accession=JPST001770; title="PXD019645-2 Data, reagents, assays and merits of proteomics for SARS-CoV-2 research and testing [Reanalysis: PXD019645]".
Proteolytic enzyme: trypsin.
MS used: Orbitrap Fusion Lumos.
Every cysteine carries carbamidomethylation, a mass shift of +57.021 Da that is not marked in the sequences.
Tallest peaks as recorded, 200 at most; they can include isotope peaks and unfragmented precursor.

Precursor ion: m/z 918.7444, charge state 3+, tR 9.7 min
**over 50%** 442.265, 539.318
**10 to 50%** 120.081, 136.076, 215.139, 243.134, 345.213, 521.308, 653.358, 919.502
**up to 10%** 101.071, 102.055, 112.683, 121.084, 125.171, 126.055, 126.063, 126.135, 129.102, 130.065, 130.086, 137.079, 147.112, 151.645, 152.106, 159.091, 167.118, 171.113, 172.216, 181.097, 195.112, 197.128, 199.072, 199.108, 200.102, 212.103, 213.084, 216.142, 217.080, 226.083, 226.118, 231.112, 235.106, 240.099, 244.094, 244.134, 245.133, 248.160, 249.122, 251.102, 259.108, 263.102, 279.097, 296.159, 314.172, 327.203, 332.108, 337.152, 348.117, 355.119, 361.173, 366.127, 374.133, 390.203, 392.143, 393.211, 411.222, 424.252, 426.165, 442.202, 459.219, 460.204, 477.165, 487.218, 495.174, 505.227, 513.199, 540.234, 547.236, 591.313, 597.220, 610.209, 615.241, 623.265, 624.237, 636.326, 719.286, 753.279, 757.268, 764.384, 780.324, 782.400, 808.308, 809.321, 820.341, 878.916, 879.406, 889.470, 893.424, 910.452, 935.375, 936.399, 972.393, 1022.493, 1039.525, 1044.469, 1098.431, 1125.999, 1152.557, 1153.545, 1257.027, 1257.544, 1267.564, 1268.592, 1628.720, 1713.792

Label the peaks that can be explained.
y1 +K (147.112), y2 +T (248.160), y3 +P (345.213), y4 +P (442.265), y5 +P (539.318), y6 +N (653.358), y7 +E (782.400), y8 +Q (910.452), y10 +NQ (1152.557), b2 +LE (243.134), b3 +F (390.203), b4 +D (505.227), y1-H2O (129.102), y1-NH3 (130.086), y3-H2O (327.203), y4-H2O (424.252), y5-H2O (521.308), y6-NH3 (636.326), y7-H2O (764.384), y8-NH3 (893.424), b4-H2O (487.218), a2 (215.139), internal PP-CO (167.118), internal PT-CO (171.113), internal PT-H2O (181.097), internal PP (195.112), internal SE-H2O (199.072), internal PT (199.108), internal NP (212.103), internal SE (217.080), internal EN-H2O (226.083), internal FD-CO (235.106), internal EN (244.094), internal YS (251.102), internal FD (263.102), internal DY (279.097), internal PPT (296.159), internal SED (332.108), internal DYS-H2O (348.117), internal DYS (366.127), internal EFD-H2O (374.133), internal EFD (392.143), internal PPPT (393.211), internal FDY (426.165), internal SEDK (460.204), internal DYSE (495.174), internal FDYS (513.199), immonium Q (101.071), immonium E (102.055), immonium F (120.081), immonium Y (136.076), immonium W (159.091), immonium F M+1 (121.084), immonium Y M+1 (137.079), a2 M+1 (216.142)

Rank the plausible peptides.
LEFDYSEDKSSWDNQQENPPPTK
Match confidence: 99%

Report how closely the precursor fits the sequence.
Calculated m/z 918.7437 implies an error of +0.8 ppm.

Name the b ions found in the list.
b2, b3 and b4.

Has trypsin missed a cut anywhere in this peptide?
Missed cleavages: 1; C-terminal to K9.

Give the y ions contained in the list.
y1, y2, y3, y4, y5, y6, y7, y8 and y10.